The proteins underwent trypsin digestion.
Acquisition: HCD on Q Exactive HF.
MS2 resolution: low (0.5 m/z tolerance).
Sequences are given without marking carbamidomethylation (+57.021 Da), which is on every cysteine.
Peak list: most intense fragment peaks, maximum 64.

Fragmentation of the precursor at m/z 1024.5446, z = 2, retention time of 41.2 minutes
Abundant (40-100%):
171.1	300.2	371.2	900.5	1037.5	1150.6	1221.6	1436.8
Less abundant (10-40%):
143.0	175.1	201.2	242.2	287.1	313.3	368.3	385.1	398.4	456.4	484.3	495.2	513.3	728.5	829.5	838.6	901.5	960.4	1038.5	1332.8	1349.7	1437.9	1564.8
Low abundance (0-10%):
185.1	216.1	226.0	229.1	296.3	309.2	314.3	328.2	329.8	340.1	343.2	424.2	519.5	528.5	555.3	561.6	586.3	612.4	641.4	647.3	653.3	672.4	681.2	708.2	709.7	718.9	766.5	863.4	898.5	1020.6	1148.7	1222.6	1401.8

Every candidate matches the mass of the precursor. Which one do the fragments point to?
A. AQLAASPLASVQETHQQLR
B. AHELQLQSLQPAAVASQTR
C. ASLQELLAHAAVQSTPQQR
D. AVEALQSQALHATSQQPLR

AVEALQSQALHATSQQPLR, labeled D. Matched b and y ions by option: 3 for A, 4 for B, 5 for C and 22 for D.

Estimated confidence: 99%
Peak labels:
| m/z | ion |
|---|---|
| 143.0 | a2 |
| 171.1 | b2 |
| 175.1 | y1 |
| 300.2 | b3 |
| 343.2 | a4 |
| 368.3 | y3-17 |
| 371.2 | b4 |
| 385.1 | y3 |
| 456.4 | a5 |
| 484.3 | b5 |
| 495.2 | y4-18 |
| 513.3 | y4 |
| 519.5 | y9^2 |
| 612.4 | b6 |
| 641.4 | y5 |
| 681.2 | b7-18 |
| 718.9 | y13^2 |
| 728.5 | y6 |
| 829.5 | y7 |
| 898.5 | b9 |
| 900.5 | y8 |
| 901.5 | y8 13C |
| 1020.6 | y9-17 |
| 1037.5 | y9 |
| 1038.5 | y9 13C |
| 1148.7 | b11 |
| 1150.6 | y10 |
| 1221.6 | y11 |
| 1222.6 | y11 13C |
| 1332.8 | y12-17 |
| 1349.7 | y12 |
| 1436.8 | y13 |
| 1437.9 | y13 13C |
| 1564.8 | y14 |